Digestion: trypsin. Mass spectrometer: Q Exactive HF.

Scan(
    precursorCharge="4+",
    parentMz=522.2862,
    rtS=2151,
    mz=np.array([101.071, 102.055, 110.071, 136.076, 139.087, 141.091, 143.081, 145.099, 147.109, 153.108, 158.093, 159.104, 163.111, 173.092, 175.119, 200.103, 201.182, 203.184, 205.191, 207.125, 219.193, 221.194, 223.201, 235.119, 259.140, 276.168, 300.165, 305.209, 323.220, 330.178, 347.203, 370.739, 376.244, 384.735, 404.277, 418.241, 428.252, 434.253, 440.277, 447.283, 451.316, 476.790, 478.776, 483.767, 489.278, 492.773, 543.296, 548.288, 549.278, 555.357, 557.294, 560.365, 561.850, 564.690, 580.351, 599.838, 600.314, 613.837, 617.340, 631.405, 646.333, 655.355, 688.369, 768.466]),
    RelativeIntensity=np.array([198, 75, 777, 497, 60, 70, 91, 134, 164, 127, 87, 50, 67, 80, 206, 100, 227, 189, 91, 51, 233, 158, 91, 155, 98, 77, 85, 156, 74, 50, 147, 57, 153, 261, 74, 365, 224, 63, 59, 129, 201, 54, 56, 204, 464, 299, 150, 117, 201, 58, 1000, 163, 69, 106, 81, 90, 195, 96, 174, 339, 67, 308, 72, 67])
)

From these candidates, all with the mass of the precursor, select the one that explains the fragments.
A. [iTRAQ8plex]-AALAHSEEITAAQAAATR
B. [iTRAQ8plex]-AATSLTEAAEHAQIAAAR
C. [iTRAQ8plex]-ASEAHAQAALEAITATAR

The answer is A. b and y ions that find a matching peak: 17 for A, 4 for B and 4 for C.

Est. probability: 99%
Fragment matches: 101.07 is immonium Q, 102.06 is immonium E, 110.07 is immonium H, 143.08 is int AA, 158.09 is y1-17, 173.09 is int TA, 175.12 is y1, 200.10 is int AQ, 259.14 is y2-17, 276.17 is y2, 300.17 is y6-18(2+), 330.18 is y3-17, 347.20 is y3, 376.24 is b1, 384.74 is b5(2+), 418.24 is y4, 428.25 is b6(2+), 447.28 is b2, 483.77 is b7-18(2+), 489.28 is y5, 492.77 is b7(2+), 548.29 is b8-18(2+), 557.29 is b8(2+), 560.37 is b3, 600.31 is y6-17, 613.84 is b9(2+), 617.34 is y6, 631.41 is b4, 655.36 is b10-18(2+), 688.37 is y7, 768.47 is b5